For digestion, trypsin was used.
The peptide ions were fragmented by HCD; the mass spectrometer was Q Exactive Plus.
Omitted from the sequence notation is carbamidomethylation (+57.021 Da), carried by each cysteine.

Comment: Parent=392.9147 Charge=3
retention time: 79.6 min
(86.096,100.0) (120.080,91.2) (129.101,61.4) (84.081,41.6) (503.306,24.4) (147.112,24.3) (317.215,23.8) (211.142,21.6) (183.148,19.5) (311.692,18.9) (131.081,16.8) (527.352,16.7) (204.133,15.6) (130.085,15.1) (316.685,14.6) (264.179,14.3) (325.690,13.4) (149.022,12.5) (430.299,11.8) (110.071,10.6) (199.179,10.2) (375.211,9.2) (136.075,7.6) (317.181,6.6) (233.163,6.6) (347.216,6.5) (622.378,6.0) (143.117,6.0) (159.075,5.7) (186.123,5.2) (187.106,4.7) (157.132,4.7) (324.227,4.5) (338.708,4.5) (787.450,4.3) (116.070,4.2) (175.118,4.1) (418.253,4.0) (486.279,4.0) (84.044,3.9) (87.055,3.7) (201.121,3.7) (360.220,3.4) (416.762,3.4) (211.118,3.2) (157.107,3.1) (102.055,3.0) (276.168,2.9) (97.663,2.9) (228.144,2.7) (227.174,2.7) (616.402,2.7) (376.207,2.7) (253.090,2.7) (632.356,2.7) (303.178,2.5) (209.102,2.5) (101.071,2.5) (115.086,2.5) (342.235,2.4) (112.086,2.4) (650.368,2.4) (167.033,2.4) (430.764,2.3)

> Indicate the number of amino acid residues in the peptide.
10 residues in total.

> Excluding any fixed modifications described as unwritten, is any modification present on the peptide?
The answer is no.

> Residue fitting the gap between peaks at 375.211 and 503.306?
Between the peaks lies a gap of 128.095, matching lysine (K), for which the residue mass is 128.095.

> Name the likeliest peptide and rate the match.
RAFKFPLLGK
Probability: 99%
Also possible: none close

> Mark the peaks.
y(1) = 147.112; y(2) = 204.133; y(3) = 317.215; y(4) = 430.299; y(5) = 527.352; y(5) 2+ = 264.179; b(2) = 228.144; b(3) = 375.211; b(4) = 503.306; b(5) = 650.368; b(5) 2+ = 325.690; y(1)-H2O = 129.101; y(1)-NH3 = 130.085; y(2)-H2O = 186.123; y(2)-NH3 = 187.106; b(2)-NH3 = 211.118; b(4)-NH3 = 486.279; b(5)-H2O = 632.356; b(5)-H2O 2+ = 316.685; a(3) = 347.216; a(5) = 622.378; internal-PL-CO = 183.148; internal-LL-CO = 199.179; internal-PL = 211.142; internal-LL = 227.174; internal-FK = 276.168; internal-PLL = 324.227; immonium K-NH3 = 84.081; immonium L/I = 86.096; immonium R-NH3 = 112.086; immonium F = 120.080

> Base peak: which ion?
m/z 86.096 corresponds to immonium L/I, i.e. the immonium ion of leucine or isoleucine.

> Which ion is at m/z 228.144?
For m/z 228.144, the assignment is b(2): the first 2 residues (RA), charge 1+.